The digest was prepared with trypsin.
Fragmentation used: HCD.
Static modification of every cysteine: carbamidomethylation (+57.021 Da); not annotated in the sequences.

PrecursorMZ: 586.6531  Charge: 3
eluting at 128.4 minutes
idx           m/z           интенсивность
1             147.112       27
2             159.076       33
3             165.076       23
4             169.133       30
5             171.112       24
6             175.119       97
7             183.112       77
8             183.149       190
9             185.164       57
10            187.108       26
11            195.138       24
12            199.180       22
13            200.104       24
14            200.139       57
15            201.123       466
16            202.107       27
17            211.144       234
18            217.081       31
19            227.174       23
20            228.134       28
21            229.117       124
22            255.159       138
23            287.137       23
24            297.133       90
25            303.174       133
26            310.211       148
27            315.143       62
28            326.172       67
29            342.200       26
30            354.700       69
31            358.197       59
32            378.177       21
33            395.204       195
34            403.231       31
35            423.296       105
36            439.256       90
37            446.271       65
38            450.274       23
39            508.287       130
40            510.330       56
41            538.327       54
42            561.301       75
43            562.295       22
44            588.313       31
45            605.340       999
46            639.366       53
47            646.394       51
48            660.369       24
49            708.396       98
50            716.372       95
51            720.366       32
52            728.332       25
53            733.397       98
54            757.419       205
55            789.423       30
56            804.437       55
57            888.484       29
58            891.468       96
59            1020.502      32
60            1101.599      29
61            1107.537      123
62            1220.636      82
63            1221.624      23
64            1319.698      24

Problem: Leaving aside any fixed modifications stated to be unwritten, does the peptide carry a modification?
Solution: No, none.

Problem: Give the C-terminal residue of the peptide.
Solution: Arginine (R)

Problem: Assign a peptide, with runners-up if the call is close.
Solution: DLPLVLSESAQPIGYR [0.99]

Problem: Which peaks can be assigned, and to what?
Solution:
ion	m/z
int(SA)	159.076
int(IG)	171.112
y1	175.119
int(LP-CO)	183.149
int(AQ)	200.104
a2	201.123
int(LP)	211.144
int(SE)	217.081
b2	229.117
int(SAQ)	287.137
y5++	303.174
int(PLV)	310.211
b3	326.172
y3-NH3	378.177
y3	395.204
int(LPLV)	423.296
b4	439.256
y4	508.287
a5	510.330
b5	538.327
y5-NH3	588.313
y5	605.340
y6-NH3	716.372
y6	733.397
y7	804.437
y8	891.468
y9	1020.502
y10	1107.537
y11	1220.636
y12	1319.698

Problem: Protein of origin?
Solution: Uncharacterized protein (Bd2534, Q6MK76, Bdellovibrio bacteriovorus), residues 257 to 272.

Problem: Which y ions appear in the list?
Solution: y1, y3, y4, y5, y6, y7, y8, y9, y10, y11 and y12.

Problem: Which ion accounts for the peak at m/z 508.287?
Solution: m/z 508.287 is labelled y4, which refers to the last 4 residues (IGYR), charge 1+.

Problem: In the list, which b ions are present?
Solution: b2, b3, b4 and b5.